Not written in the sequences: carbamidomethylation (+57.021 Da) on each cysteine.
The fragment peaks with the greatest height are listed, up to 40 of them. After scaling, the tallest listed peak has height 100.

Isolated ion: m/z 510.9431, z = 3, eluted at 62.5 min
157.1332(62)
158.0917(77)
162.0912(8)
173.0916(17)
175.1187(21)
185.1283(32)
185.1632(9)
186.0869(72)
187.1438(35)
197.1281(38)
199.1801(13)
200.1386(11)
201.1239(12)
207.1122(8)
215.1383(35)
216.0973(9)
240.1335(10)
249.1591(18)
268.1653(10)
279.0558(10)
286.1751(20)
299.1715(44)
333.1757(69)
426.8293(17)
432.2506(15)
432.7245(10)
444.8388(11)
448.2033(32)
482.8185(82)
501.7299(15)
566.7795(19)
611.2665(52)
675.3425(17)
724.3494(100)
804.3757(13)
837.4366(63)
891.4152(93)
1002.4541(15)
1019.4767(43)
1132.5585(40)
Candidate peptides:
  ITAILQSENEKER	near certain
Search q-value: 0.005
Measured neutral mass: 1529.807 Da
Order taken from the database: I1-T2, N9-E10, K11-E12
Ions assigned:
157.1332(62) "n/a"
158.0917(77) "y1-NH3"
162.0912(8) "n/a"
173.0916(17) "n/a"
175.1187(21) "y1"
185.1283(32) "n/a"
185.1632(9) "n/a"
186.0869(72) "n/a"
187.1438(35) "a2"
197.1281(38) "b2-H2O"
199.1801(13) "n/a"
200.1386(11) "n/a"
201.1239(12) "n/a"
207.1122(8) "n/a"
215.1383(35) "b2"
216.0973(9) "n/a"
240.1335(10) "n/a"
249.1591(18) "n/a"
268.1653(10) "b3-H2O"
279.0558(10) "n/a"
286.1751(20) "b3"
299.1715(44) "n/a"
333.1757(69) "n/a"
426.8293(17) "n/a"
432.2506(15) "y3"
432.7245(10) "n/a"
444.8388(11) "n/a"
448.2033(32) "n/a"
482.8185(82) "n/a"
501.7299(15) "y8-NH3²⁺"
566.7795(19) "y9²⁺"
611.2665(52) "n/a"
675.3425(17) "y5"
724.3494(100) "n/a"
804.3757(13) "y6"
837.4366(63) "n/a"
891.4152(93) "y7"
1002.4541(15) "y8-NH3"
1019.4767(43) "y8"
1132.5585(40) "y9"

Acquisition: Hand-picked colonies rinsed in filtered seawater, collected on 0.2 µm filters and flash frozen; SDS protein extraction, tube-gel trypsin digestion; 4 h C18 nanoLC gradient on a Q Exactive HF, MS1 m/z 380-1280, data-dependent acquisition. The sample: organism: Trichodesmium; material: colonies of mixed morphology; setting: open ocean surface, subtropical Atlantic; extract: SDS protein extract, tryptic digest. The protein sample was treated with trypsin for digestion. MS used: Q Exactive HF.